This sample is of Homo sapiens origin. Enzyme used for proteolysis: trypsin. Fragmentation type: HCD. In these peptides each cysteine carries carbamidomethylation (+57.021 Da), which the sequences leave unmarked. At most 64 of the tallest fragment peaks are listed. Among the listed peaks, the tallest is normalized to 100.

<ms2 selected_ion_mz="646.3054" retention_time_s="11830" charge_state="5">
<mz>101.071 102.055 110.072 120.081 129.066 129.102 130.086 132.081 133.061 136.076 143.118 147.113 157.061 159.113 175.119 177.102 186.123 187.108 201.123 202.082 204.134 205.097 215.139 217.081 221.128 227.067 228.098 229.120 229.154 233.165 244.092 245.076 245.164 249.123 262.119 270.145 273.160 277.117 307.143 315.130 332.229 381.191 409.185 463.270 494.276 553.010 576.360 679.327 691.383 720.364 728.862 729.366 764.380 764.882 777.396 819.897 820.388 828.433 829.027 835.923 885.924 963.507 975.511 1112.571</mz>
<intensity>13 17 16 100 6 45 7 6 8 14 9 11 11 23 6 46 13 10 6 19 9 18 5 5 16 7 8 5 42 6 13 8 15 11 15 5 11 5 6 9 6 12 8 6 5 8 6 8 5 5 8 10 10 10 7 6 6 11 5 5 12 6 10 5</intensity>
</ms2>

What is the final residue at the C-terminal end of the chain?
Lysine (K)

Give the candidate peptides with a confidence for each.
#1 GFGFITFEDEQSVDQAVNMHFHDIMGKK: 98%

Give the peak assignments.
147.113: y1, 332.229: y3, 463.270: y4, 576.360: y5, 691.383: y6, 828.433: y7, 975.511: y8, 1112.571: y9, 679.327: y11^2+, 728.862: y12^2+, 764.380: y13^2+, 885.924: y15^2+, 205.097: b2, 262.119: b3, 409.185: b4, 129.102: y1-H2O, 130.086: y1-NH3, 819.897: y14-NH3^2+, 177.102: a2, 381.191: a4, 159.113: internal SV-CO, 186.123: internal GK, 187.108: internal SV, 201.123: internal DI-CO, 215.139: internal IT, 217.081: internal ED-CO, 221.128: internal TF-CO, 227.067: internal ED-H2O, 229.120: internal DI, 244.092: internal DQ, 245.076: internal ED, 249.123: internal TF, 277.117: internal FE, 315.130: internal DQA, 101.071: Imm-Q, 102.055: Imm-E, 110.072: Imm-H, 120.081: Imm-F, 729.366: y12^2+ isotope, 764.882: y13^2+ isotope

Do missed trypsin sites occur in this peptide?
Missed after K27; count 1.

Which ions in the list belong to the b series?
b2, b3 and b4.